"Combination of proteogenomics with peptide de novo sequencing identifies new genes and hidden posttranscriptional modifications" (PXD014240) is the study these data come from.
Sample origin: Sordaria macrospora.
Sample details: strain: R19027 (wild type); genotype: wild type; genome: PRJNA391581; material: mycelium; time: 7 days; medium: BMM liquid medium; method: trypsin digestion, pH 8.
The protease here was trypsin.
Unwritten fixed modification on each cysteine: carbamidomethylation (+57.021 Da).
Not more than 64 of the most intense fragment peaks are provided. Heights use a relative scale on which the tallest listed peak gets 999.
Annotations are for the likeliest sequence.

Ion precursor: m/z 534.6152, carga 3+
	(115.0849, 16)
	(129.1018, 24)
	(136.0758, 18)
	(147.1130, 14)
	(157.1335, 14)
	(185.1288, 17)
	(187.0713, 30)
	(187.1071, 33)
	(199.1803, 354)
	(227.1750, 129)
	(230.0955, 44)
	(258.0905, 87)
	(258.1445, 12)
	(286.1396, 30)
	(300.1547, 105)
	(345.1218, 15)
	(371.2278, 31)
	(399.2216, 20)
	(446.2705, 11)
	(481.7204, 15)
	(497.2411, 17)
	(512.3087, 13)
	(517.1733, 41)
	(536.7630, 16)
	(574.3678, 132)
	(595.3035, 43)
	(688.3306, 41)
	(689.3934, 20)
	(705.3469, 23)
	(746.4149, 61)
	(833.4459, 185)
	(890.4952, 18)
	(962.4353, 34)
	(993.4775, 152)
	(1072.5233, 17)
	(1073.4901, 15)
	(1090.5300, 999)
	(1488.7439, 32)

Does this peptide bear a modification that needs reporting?
The answer is no.

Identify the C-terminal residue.
Residue: lysine (K).

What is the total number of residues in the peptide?
15 amino acid residues.

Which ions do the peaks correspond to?
147.1130,y1
574.3678,y5
689.3934,y6
746.4149,y7
833.4459,y8
993.4775,y9
497.2411,y9++
1090.5300,y10
595.3035,y11++
688.3306,y13++
1488.7439,y14
227.1750,b2
512.3087,b5
129.1018,y1-H2O
1072.5233,y10-H2O
536.7630,y10-H2O++
199.1803,a2
157.1335,int(LA-CO)
185.1288,int(LA)
187.0713,int(AD)
230.0955,int(PC-CO)
258.0905,int(PC)
286.1396,int(ADV)
300.1547,int(LAD)
345.1218,int(PCS)
399.2216,int(LADV)
517.1733,int(PCSGD)

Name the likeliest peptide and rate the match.
1. ILADVPCSGDGTLRK	0.99

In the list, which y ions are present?
y1, y5, y6, y7, y8, y9, y10, y11, y13 and y14.

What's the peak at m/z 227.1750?
At m/z 227.1750 the ion is b2, which denotes the first 2 residues (IL), charge 1+.

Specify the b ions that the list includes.
b2 and b5.

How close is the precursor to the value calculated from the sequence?
The calculated m/z comes out at 534.6154, for an error of -0.3 ppm.